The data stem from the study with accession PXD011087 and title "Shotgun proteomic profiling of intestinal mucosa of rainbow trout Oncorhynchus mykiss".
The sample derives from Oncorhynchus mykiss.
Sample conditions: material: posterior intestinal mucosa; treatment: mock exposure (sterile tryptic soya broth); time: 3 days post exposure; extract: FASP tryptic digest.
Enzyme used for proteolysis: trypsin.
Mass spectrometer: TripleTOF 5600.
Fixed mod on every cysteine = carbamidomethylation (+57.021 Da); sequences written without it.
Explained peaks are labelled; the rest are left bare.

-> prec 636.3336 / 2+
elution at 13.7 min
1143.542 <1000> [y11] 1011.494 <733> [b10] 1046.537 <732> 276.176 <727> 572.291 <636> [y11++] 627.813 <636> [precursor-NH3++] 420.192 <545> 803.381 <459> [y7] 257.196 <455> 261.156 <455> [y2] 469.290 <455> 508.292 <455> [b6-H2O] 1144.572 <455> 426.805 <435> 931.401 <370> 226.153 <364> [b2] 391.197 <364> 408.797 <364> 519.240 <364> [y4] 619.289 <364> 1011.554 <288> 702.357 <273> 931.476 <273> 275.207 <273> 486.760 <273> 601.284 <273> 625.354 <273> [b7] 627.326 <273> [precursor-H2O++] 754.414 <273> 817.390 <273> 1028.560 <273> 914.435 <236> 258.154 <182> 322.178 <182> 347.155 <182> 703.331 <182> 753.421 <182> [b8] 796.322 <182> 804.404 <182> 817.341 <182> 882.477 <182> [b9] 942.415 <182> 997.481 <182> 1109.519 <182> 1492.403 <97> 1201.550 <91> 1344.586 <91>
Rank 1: KPSGVGVQEENK
Certainty: 0.99
Modified residues: none
Formula: C53H90N16O20
Precursor error: +0.7 ppm
Neutral mass: 1270.653 Da
Order not shown by the fragments: S3-V5, G6-V7, N11-K12